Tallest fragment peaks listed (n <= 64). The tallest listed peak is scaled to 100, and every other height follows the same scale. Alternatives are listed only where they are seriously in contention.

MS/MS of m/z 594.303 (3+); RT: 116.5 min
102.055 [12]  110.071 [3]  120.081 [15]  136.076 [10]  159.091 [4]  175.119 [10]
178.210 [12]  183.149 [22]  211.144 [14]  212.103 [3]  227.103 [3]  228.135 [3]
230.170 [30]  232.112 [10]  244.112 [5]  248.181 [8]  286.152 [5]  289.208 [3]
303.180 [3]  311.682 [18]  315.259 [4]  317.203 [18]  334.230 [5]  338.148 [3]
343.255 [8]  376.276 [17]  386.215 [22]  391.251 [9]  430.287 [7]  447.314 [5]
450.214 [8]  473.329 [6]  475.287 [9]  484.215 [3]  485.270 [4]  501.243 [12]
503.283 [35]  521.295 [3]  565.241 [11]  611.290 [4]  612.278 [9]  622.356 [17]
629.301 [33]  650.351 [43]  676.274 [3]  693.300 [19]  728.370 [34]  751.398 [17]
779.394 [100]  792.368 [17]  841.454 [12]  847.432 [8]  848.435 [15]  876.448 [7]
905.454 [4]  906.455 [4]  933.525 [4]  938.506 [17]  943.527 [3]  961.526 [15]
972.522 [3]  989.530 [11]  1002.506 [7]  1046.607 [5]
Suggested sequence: [TMT6plex]-SWFEPLVQDM[Oxidation]QR, probability 0.99
Molecular formula: C77[13C]4H122N19[15N]O23S
Matched intensity: 75%
Backbone bonds with an ion: 11 of 11
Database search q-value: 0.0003
Protein: Apolipoprotein E (NOP53, A0ABI7Y5R7)
Residues: 483-494
Protein's organism: Felis catus
Assignments: 175.119 is y1 +R; 303.180 is y2 +Q; 450.214 is y3 +M[Oxidation]; 565.241 is y4 +D; 693.300 is y5 +Q; 792.368 is y6 +V; 905.454 is y7 +L; 1002.506 is y8 +P; 317.203 is b1 +[TMT6plex]-S; 503.283 is b2 +W; 650.351 is b3 +F; 779.394 is b4 +E; 876.448 is b5 +P; 989.530 is b6 +L; 286.152 is y2-17; 386.215 is y3-64; 501.243 is y4-64; 629.301 is y5-64; 676.274 is y5-17; 338.148 is y5-18(2+); 728.370 is y6-64; 841.454 is y7-64; 938.506 is y8-64; 485.270 is b2-18; 289.208 is a1; 475.287 is a2; 622.356 is a3; 751.398 is a4; 183.149 is int. PL-28; 211.144 is int. PL; 227.103 is int. EP; 228.135 is int. VQ; 102.055 is imm E; 120.081 is imm F; 159.091 is imm W; 230.170 is whole tag; 906.455 is y7+i

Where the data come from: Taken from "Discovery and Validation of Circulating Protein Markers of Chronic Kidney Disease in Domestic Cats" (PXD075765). The sample was sourced from Felis catus. enzyme=trypsin. Instrument = Orbitrap Fusion Lumos.